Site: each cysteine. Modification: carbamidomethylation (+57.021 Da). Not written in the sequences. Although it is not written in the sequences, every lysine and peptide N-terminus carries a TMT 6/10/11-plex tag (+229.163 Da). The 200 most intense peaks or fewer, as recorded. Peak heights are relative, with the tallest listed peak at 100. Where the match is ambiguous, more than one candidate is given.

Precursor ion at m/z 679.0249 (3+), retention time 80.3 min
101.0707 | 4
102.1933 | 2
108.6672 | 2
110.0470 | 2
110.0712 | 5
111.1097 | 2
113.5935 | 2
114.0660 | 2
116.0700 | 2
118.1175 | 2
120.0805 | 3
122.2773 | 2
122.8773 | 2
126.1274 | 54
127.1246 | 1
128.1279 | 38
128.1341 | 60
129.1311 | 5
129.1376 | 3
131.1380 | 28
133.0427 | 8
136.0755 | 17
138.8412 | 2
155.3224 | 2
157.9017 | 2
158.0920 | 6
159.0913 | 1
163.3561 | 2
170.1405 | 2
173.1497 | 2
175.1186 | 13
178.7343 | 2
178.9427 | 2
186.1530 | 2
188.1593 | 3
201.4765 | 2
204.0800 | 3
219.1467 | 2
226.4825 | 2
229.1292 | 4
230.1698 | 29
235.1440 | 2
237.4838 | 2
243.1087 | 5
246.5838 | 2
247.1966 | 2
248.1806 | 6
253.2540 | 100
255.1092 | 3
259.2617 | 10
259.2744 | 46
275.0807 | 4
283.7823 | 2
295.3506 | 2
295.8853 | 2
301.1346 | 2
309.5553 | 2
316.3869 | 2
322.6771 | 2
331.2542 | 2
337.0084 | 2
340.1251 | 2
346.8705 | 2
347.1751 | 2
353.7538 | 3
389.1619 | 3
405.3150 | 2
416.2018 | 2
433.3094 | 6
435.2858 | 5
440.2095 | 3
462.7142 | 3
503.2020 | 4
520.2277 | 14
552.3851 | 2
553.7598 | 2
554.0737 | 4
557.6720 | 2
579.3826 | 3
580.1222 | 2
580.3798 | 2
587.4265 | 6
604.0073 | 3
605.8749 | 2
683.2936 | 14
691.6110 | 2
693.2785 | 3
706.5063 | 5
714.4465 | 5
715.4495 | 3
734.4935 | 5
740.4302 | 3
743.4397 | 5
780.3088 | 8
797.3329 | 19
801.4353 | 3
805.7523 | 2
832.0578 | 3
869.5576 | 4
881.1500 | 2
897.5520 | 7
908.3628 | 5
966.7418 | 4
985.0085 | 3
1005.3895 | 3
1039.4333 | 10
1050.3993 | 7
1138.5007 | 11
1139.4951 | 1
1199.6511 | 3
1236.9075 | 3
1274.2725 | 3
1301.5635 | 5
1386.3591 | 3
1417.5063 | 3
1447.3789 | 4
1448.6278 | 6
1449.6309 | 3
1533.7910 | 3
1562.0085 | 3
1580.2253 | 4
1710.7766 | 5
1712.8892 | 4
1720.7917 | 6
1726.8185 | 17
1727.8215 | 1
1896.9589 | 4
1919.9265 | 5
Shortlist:
1) KFYVNQNYGGCAR (confidence 99%)
PTMs: only the fixed ones; Chemical formula: C85[13C]8H141N23[15N]2O24S; Mass error: +0.9 ppm; Cleavages seen: 8 of 12; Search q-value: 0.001; Protein: Uncharacterized protein (MGAL_10B020783, A0A8B6FSK2); Taxon: Mytilus galloprovincialis; Neutral mass: 2034.053 Da
Interpreted peaks: 128.1341 = tag reporter, 126.1274 = tag reporter, 128.1279 = tag reporter, 230.1698 = cleaved tag, 131.1380 = tag reporter, 797.3329 = y7, 136.0755 = immonium Y, 520.2277 = y5, 683.2936 = y6, 175.1186 = y1, 1138.5007 = y10, 1039.4333 = y9, 780.3088 = y7-NH3, 133.0427 = immonium C(cam), 897.5520 = b3, 1448.6278 = y12, 587.4265 = b1, 158.0920 = y1-NH3, 734.4935 = b2, 908.3628 = y8-NH3, 1301.5635 = y11, 129.1311 = tag reporter, 503.2020 = y5-NH3, 229.1292 = y2-NH3, 869.5576 = a3, 275.0807 = int(GGC), 101.0707 = immonium Q, 129.1376 = tag reporter, 1449.6309 = y12 M+1, 389.1619 = y3-NH3, 120.0805 = immonium F, 127.1246 = tag reporter, 1139.4951 = y10 M+1

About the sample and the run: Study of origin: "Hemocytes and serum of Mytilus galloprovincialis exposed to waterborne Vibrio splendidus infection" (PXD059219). Sample: Mytilus galloprovincialis. Recorded for this sample: run type: fraction series; material: hemocytes; tmt mix: 5 control and 5 Vibrio splendidus infected pools; fraction: high pH fraction 8. Peptides were generated by digestion with trypsin. MS used: LTQ Orbitrap Elite.